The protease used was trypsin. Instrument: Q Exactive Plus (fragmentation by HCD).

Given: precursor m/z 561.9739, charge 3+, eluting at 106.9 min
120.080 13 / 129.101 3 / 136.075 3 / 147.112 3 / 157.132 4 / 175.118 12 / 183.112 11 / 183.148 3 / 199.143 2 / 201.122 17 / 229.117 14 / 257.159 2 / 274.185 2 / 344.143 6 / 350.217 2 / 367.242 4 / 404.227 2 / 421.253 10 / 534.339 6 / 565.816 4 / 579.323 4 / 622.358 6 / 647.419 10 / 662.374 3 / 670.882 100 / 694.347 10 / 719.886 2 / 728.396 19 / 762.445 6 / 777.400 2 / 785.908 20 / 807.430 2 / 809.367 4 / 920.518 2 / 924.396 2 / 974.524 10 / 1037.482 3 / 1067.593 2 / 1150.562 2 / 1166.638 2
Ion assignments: 120.080: imm F, 175.118: y1, 201.122: a2, 229.117: b2, 257.159: y2-17, 274.185: y2, 344.143: b3, 367.242: internal PIR, 421.253: y3, 534.339: y4, 565.816: y9^2+, 579.323: internal PIRPD, 622.358: y10^2+, 647.419: y5, 662.374: y11-17^2+, 670.882: y11^2+, 694.347: internal PIRPDD, 719.886: y12-17^2+, 728.396: y12^2+, 762.445: y6, 777.400: y13-17^2+, 785.908: y13^2+, 807.430: b7, 974.524: y8, 1037.482: b9, 1150.562: b10
Candidates: {"LDDPIRPDDLIFVR": "secure, 99%"}
Calculated monoisotopic mass: 1682.8992 Da
Precursor mass error: +0.4 ppm
Explained intensity: 87%
Cleavages seen: 13 of 13
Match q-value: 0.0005
Order taken from the database: none